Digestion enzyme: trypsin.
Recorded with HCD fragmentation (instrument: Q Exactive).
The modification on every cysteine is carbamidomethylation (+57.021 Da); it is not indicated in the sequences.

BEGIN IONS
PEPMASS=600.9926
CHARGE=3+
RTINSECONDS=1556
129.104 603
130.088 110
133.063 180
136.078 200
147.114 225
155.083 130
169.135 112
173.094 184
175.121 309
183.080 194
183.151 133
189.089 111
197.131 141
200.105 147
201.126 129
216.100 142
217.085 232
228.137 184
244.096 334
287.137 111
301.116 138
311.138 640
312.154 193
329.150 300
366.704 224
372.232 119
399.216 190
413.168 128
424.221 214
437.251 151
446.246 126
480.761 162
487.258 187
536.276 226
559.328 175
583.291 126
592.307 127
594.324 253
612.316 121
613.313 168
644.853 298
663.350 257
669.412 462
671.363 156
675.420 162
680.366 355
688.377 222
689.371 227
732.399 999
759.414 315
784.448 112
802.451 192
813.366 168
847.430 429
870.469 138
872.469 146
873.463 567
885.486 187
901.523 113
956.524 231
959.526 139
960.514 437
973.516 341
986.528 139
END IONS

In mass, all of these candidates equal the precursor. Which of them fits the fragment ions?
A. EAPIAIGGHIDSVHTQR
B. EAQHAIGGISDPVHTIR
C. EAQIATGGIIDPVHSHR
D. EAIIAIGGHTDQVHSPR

Answer: C (EAQIATGGIIDPVHSHR).

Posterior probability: 0.99
Fragment assignments: 732.399 [y6], 311.138 [b3-H2O], 960.514 [y8], 847.430 [y7], 680.366 [y13(2+)], 175.121 [y1], 329.150 [b3], 644.853 [y12(2+)], 594.324 [y11(2+)], 536.276 [y4], 366.704 [y6(2+)], 424.221 [b4-H2O], 183.080 [b2-H2O], 399.216 [y3], 173.094 [a2], 228.137 [internal-GGI], 480.761 [y8(2+)], 671.363 [y13-H2O(2+)], 216.100 [internal-TGG], 287.137 [internal-ATGG]